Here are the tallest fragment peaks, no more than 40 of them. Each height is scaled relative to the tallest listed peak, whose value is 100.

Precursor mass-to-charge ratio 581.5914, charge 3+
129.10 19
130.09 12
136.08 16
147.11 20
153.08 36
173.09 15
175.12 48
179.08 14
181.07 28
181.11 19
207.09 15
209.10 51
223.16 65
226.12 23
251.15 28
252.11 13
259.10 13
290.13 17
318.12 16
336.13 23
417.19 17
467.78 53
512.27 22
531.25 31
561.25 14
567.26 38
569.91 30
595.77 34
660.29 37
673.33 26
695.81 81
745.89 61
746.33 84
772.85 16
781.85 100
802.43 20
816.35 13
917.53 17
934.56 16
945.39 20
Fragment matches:
781.85: y13++
746.33: y12++
695.81: y11++
175.12: y1+
660.29: y10++
153.08: a1+
595.77: y9++
531.25: y8++
181.07: b1+
945.39: y7-NH3+
417.19: y6++
772.85: y13-H2O++
173.09: int AT
816.35: y6-NH3+
252.11: b2+
Possible identities:
* [Carbamyl]-HATAEEVEEEERDR, near certain, 99%
Theoretical neutral mass: 1741.7503 Da
Error: +1.2 ppm
Share of listed intensity explained: 47%
Backbone bonds with an ion: 8 of 13
Protein: Ribosome biogenesis protein BRX1 homolog (BRIX1, Q8TDN6)
Observed mass: 1741.752 Da
Order not shown by the fragments: V7-E8, E9-D13

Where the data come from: This one is from Homo sapiens. Sample details: clinical group: histologically normal; time: adult; material: CD4+ T cells; extract: basic reversed-phase peptide fractionation; method: basic reversed-phase fractionation, LTQ Orbitrap Elite; fraction: 14. The sample was digested using trypsin. Peptide fragmentation: HCD.